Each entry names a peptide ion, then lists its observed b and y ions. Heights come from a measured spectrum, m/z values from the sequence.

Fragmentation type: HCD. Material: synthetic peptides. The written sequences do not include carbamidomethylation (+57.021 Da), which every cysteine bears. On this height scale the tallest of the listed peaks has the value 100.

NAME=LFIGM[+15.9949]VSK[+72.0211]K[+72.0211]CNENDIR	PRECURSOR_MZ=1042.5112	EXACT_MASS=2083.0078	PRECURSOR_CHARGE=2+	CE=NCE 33
288.203/100 y2
261.160/65 b2
175.119/37 y1
517.273/20 y4
403.230/17 y3
760.358/17 y6

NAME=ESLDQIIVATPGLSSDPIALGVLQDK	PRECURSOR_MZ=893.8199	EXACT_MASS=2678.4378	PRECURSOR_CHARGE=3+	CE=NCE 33
1053.630/100 y10
147.113/74 y1
659.372/63 y6
805.443/52 y16^2
503.282/33 y4
1342.721/30 y13
390.198/28 y3
686.336/25 b6
772.456/24 y7
843.493/23 y8
217.082/21 b2
573.251/21 b5

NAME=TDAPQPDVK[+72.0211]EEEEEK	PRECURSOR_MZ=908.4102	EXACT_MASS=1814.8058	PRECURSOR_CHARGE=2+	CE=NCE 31
1303.590/100 y10
147.113/48 y1
652.299/41 y10^2
217.082/35 b2
764.854/30 y12^2
276.155/28 y2
288.119/23 b3
992.442/16 y7
513.230/14 b5
405.198/12 y3
534.241/11 y4
385.172/10 b4
792.326/9 y6
663.283/7 y5
1091.510/7 y8
725.310/6 b7
716.328/5 y11^2
1528.701/3 y12
610.283/2 b6
800.373/2 y13^2
1431.649/1 y11
546.259/1 y8^2
1024.495/1 b9
1153.537/1 b10

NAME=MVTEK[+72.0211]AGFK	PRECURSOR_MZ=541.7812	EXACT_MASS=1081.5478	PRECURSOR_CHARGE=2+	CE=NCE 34
852.446/100 y7
622.356/28 y5
422.240/23 y4
231.116/19 b2
951.515/18 y8
351.203/17 y3
147.113/17 y1
751.398/16 y6
294.181/6 y2
332.164/5 b3
426.727/1 y7^2
661.323/1 b5
395.194/1 b7^2

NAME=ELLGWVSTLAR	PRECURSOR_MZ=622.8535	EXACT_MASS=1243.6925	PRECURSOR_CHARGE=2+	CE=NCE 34
889.489/100 y8
646.388/68 y6
547.320/61 y5
1002.573/45 y9
243.134/38 b2
832.468/32 y7
175.119/21 y1
460.288/9 y4
246.156/4 y2
359.240/3 y3
413.239/3 b4
356.218/2 b3

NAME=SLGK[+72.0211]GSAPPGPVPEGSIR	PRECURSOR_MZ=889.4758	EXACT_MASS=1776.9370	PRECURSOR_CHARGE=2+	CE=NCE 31
1105.600/100 y11
553.304/78 y11^2
658.352/31 y6
1008.547/18 y10
175.119/14 y1
1320.691/12 y14
1176.637/10 y12
1263.669/10 y13
258.145/9 b3
432.257/8 y4
201.123/7 b2
854.473/5 y8
458.261/5 b4
1120.600/5 b12
515.282/5 b5
911.495/4 y9
288.203/4 y2
673.352/4 b7
770.404/3 b8
602.314/3 b6
504.777/2 y10^2
757.420/2 y7
456.251/1 y9^2
924.479/1 b10
609.330/1 b13^2
561.299/1 y5
588.822/1 y12^2
375.235/1 y3
632.338/1 y13^2
1520.807/1 y15
745.878/1 b16^2

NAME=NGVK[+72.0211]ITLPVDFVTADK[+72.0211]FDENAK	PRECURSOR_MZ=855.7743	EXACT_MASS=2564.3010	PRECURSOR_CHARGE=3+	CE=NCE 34
1210.559/100 y10
723.331/81 y6
1038.474/65 y8
576.262/40 y5
923.447/33 y7
147.113/33 y1
1109.511/32 y9
1309.627/26 y11
332.193/26 y3
218.150/22 y2

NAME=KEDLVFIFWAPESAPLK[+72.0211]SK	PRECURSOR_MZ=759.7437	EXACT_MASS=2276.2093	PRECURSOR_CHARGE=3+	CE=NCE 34
1028.562/100 y9
644.398/76 y5
992.545/51 b8
802.467/48 y7
514.785/40 y9^2
845.477/33 b7
732.393/26 b6
931.509/22 y8
434.261/19 y3
715.435/15 y6
1099.599/14 y10
585.324/13 b5
1249.662/12 b10
1178.625/7 b9
234.145/7 y2
1010.543/5 y17^2
187.090/5 b3^2
486.256/4 b4
547.345/4 y4
322.703/4 y5^2
373.172/3 b3
258.145/3 b2
1285.679/3 y11
147.113/2 y1
589.816/2 b9^2
550.303/2 y10^2
423.242/2 b7^2
625.334/1 b10^2
496.776/1 b8^2
922.485/1 b16^2
1432.747/1 y12

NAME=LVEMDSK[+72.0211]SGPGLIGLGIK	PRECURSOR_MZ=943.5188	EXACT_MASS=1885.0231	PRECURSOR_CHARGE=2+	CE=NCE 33
1011.620/100 y11
487.324/61 y5
213.160/57 b2
924.588/50 y10
867.566/44 y9
342.202/39 b3
600.408/33 y6
1298.768/32 y13
317.218/31 y3
1413.795/30 y14
147.113/26 y1
1211.736/25 y12
1544.835/11 y15
430.302/11 y4
260.197/10 y2
1673.878/8 y16
713.492/6 y7
1456.735/5 b14

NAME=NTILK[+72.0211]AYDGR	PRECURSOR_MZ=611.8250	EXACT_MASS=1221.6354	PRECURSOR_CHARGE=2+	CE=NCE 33
894.468/100 y7
781.384/70 y6
581.268/56 y5
232.140/43 y2
1007.552/41 y8
216.098/33 b2
329.182/19 b3
510.231/17 y4
347.167/7 y3
175.119/5 y1
447.738/5 y7^2
442.266/4 b4
391.196/4 y6^2
1108.600/1 y9
642.382/1 b5
504.280/1 y8^2
713.419/1 b6
291.138/1 y5^2